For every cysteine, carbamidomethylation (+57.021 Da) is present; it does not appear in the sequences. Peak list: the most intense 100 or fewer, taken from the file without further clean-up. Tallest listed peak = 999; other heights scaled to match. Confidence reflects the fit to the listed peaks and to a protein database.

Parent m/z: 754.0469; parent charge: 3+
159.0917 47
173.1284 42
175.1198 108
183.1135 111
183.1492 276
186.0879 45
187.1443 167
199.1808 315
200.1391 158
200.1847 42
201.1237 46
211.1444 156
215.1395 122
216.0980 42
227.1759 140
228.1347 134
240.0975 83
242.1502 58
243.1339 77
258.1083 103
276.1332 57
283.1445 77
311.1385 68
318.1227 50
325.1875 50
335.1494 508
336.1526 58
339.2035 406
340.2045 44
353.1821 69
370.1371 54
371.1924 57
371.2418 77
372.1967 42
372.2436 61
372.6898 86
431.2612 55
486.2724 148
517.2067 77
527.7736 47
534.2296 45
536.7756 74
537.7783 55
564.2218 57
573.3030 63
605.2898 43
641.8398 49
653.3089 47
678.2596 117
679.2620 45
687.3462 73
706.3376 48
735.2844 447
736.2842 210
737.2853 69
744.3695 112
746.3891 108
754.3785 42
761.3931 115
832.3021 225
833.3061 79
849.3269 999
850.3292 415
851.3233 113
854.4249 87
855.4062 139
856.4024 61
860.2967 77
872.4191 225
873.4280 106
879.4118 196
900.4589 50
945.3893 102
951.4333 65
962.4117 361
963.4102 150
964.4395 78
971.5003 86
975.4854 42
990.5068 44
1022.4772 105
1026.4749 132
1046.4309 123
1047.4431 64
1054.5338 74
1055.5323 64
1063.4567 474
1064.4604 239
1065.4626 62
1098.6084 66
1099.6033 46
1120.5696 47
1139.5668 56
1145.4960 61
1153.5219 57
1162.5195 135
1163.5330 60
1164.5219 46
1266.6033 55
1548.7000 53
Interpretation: LIPIQFSNGQVTINGNNDCR 99%
Mass error: +5.4 ppm
Intensity explained: 67%
Bonds covered: 11 of 19
Measured neutral mass: 2259.119 Da
Order taken from the database: P3-F6, S7-Q10, N17-D18
Fragment assignments: 173.13 int VT-CO, 175.12 y1, 183.11 int VT-H2O, 183.15 int IP-CO, 186.09 int GQ, 187.14 int TI-CO, 199.18 a2, 200.14 int QV-CO, 200.18 a2 isotope, 201.12 int VT, 211.14 int IP, 215.14 int TI, 227.18 b2, 228.13 int QV, 242.15 int IQ, 276.13 int QF, 318.12 y2-NH3, 335.15 y2, 336.15 y2 isotope, 339.20 int PIQ, 340.20 int PIQ isotope, 486.27 int PIQF, 564.22 y4, 573.30 int PIQFS, 678.26 y5, 679.26 y5 isotope, 687.35 int PIQFSN, 735.28 y6, 736.28 y6 isotope, 737.29 y6 2nd isotope, 832.30 y7-NH3, 833.31 y7-NH3 isotope, 849.33 y7, 850.33 y7 isotope, 945.39 y8-NH3, 962.41 y8, 963.41 y8 isotope, 1046.43 y9-NH3, 1047.44 y9-NH3 isotope, 1063.46 y9, 1064.46 y9 isotope, 1065.46 y9 2nd isotope, 1098.61 b10, 1099.60 b10 isotope, 1145.50 y10-NH3, 1162.52 y10, 1163.53 y10 isotope, 1548.70 y14

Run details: Digestion of the proteins employed trypsin. Dissociation method: HCD.